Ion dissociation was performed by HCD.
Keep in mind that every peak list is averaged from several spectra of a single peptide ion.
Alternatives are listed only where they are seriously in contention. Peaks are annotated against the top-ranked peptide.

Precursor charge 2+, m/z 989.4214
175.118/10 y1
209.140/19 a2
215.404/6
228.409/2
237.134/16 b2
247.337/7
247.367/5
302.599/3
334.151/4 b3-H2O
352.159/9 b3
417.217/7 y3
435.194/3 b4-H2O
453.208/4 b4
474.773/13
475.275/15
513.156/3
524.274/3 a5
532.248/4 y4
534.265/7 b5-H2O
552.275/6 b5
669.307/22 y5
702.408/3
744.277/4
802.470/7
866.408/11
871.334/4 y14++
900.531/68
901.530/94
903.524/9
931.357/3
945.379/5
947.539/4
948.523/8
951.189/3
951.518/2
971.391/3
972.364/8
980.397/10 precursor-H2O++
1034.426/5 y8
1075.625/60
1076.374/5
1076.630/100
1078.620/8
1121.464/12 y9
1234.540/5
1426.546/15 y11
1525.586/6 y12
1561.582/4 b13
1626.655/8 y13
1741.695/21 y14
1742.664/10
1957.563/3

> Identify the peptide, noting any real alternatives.
HVDTVC(cam)I(diox)SSYDHDNQR
Certainty: firm

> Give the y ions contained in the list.
y1, y3, y4, y5, y8, y9, y11, y12, y13 and y14.